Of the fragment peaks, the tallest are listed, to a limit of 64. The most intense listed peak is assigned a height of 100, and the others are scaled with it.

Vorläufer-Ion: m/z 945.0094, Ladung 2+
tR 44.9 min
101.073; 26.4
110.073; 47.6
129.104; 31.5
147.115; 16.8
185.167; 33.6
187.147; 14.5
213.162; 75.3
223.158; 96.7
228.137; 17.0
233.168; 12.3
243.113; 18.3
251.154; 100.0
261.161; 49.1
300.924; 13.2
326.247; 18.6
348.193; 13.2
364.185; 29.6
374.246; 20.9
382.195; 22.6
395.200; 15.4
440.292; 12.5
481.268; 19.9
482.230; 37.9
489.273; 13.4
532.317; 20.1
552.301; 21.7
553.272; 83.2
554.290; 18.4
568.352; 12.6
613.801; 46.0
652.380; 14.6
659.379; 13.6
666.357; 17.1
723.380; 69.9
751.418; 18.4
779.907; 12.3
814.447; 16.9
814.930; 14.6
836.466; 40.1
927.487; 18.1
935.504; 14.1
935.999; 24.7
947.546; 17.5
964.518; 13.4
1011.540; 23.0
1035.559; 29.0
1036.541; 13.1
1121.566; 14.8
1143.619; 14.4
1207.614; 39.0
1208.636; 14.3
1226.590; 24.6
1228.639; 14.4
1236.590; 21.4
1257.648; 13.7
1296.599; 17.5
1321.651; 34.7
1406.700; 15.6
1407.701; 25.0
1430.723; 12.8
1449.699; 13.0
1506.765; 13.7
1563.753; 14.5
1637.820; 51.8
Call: VLLNQNGDAQLGIASM(+15.99)TK (prob. 99%)
Molecular formula: C79H137N23O28S; Protein: serine-type D-Ala-D-Ala carboxypeptidase (RAK27_15080, A0AAW9K5Y1); Protein positions: 54-71; Organism: Carnobacterium maltaromaticum
Interpreted peaks:
  101.073 immonium Q
  129.104 y1-H2O
  147.115 y1
  185.167 a2
  213.162 b2
  326.247 b3
  395.200 y3
  440.292 b4
  482.230 y4
  489.273 y5-CH4SO
  553.272 y5
  568.352 b5
  659.379 y7-CH4SO
  666.357 y6
  723.380 y7
  836.466 y8
  935.999 prec-H2O²⁺
  964.518 y9
  1035.559 y10
  1143.619 y12-CH4SO
  1207.614 y12
  1321.651 y13
  1563.753 y15

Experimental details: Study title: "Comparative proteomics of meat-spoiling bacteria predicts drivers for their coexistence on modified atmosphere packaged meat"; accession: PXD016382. Digestion protease: trypsin. Peptides were fragmented with HCD and the spectra were recorded on Q Exactive HF-X.